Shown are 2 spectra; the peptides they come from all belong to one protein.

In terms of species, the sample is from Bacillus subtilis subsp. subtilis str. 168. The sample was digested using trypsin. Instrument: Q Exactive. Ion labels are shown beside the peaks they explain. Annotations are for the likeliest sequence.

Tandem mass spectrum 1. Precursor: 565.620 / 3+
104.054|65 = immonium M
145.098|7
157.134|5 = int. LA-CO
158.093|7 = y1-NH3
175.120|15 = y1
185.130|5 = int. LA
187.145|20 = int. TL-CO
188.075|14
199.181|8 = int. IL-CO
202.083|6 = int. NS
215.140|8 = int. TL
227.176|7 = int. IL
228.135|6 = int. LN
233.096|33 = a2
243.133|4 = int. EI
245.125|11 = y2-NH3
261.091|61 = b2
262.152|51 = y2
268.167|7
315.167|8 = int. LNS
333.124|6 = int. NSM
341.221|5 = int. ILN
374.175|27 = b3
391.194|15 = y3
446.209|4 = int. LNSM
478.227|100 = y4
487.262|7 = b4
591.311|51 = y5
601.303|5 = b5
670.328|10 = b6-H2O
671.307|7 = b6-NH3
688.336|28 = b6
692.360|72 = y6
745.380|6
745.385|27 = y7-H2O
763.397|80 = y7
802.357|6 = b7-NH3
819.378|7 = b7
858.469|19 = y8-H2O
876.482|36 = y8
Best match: MEILNSMLATLSESR
Probability correct: 0.99
Alternatives: -

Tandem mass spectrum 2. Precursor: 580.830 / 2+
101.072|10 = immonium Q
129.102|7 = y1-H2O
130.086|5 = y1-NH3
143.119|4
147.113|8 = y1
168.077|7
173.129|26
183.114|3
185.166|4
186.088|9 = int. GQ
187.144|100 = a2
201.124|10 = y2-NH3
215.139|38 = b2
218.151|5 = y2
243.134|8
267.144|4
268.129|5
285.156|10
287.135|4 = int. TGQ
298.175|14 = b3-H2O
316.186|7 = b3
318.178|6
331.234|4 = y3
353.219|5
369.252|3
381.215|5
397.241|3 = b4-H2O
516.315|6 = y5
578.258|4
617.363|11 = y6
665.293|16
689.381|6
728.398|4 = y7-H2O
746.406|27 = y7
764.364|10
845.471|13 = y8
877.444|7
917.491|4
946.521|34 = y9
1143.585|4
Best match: TLTVETGQLAK
Probability correct: 0.99
Alternatives: -

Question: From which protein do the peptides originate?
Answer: Polyribonucleotide nucleotidyltransferase (pnp, P50849).

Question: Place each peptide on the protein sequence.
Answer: TLTVETGQLAK (16-26), MEILNSMLATLSESR (532-546).

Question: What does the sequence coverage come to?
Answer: 26 out of 705 residues (4%).